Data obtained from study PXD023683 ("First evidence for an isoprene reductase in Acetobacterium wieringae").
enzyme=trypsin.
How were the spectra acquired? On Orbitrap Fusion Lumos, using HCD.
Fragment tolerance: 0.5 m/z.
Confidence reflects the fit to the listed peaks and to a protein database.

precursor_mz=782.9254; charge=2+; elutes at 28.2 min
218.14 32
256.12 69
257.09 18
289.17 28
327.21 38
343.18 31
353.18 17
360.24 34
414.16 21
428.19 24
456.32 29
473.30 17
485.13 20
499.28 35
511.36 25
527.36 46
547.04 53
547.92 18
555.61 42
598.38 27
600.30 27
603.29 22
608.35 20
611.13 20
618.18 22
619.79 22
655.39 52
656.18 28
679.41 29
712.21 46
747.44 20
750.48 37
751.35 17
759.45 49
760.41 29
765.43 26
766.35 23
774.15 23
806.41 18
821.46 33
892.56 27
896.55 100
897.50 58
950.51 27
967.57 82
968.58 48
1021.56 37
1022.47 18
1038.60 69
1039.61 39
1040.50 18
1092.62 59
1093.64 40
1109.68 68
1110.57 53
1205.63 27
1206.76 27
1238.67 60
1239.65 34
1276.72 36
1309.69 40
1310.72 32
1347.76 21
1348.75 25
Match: AALAEAAAHSQALAAAK, 99%
Modified residues: none | Calculated monoisotopic mass: 1563.8369 Da | Mass error: -0.4 ppm | Matched intensity: 75% | Cleavages seen: 14 of 16 | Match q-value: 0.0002 | Observed mass: 1563.836 Da
Ion assignments: 218.14: y2; 289.17: y3; 360.24: y4; 473.30: y5; 759.45: y8; 896.55: y9; 967.57: y10; 1038.60: y11; 1109.68: y12; 555.61: y12++; 1238.67: y13; 619.79: y13++; 1309.69: y14; 712.21: y15++; 747.44: y16++; 256.12: b3; 327.21: b4; 456.32: b5; 527.36: b6; 598.38: b7; 806.41: b9; 1021.56: b11; 1092.62: b12; 547.04: b12++; 1205.63: b13; 1276.72: b14; 1347.76: b15; 950.51: y10-NH3; 428.19: a5; 499.28: a6; 655.39: y14++ or y7-NH3; 774.15: precursor-H2O++; 760.41: y8 13C; 897.50: y9 13C; 968.58: y10 13C; 1022.47: b11 13C; 1039.61: y11 13C; 1093.64: b12 13C; 1110.57: y12 13C; 1239.65: y13 13C; 1310.72: y14 13C